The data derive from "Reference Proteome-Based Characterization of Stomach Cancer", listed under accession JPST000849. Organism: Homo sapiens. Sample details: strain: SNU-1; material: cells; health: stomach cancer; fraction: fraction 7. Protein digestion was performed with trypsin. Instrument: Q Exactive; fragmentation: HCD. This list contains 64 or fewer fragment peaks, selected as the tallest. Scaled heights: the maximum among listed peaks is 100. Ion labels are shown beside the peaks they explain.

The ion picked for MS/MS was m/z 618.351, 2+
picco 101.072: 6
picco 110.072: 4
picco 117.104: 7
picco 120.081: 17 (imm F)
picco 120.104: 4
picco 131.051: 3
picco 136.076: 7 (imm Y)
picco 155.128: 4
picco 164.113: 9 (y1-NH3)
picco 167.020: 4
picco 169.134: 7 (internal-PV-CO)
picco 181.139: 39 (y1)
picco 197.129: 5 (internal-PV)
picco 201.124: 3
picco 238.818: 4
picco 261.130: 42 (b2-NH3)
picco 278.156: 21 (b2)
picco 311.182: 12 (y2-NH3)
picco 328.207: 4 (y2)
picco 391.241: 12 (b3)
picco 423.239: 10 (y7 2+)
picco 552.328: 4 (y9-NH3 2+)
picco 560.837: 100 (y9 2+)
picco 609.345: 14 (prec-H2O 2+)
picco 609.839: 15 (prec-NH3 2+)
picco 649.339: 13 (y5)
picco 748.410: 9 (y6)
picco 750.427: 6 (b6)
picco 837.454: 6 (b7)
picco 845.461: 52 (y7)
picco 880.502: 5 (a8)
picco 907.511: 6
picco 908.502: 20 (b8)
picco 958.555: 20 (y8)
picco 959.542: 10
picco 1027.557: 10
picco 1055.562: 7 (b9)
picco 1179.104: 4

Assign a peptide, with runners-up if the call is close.
1. DR(+6)IPVYSAFR(+6): secure

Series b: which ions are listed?
b2, b3, b6, b7, b8 and b9.

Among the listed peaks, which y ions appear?
y1, y2, y5, y6, y7, y8 and y9.

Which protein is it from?
Endonuclease domain-containing 1 protein (ENDOD1, O94919), residues 73 to 82.